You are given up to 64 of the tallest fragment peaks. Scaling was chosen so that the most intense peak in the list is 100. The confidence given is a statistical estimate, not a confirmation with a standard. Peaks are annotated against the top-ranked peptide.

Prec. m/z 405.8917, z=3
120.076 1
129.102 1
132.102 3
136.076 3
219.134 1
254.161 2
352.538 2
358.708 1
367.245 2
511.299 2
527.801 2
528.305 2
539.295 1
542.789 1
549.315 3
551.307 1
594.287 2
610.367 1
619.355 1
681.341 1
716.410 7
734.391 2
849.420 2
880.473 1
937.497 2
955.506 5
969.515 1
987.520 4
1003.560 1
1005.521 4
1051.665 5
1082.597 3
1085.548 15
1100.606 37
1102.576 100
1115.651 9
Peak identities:
549.315 y5
734.391 y7 +GQ
849.420 y8 +D
1005.521 y9 +R
1102.576 y10 +P
367.245 b3 +LPR
539.295 b5 +DG
880.473 b8 +QGR
987.520 y9-H2O
1085.548 y10-NH3
542.789 y10-H2O^2
511.299 a5
254.161 int. PR
Best candidate: LPRDGQGRLGF [very strong]
Mods: none
Molecular formula: C53H86N18O15
Matched intensity: 60%
Bonds covered: 7 of 10
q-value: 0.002
Taxon: Homo sapiens
Order not fixed by the main ion series: G7-R8, L9-F11

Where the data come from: Sample: Homo sapiens. Sample conditions: strain: C1R.B*07:02; material: B-lymphoblastoid cells; genotype: transfected with HLA-B*07:02; treatment: uninfected; extract: HLA class I peptides immunopurified with W6/32 antibody; fraction: pool 6. No protease step here; the peptides were measured undigested. Acquisition was done on Q Exactive.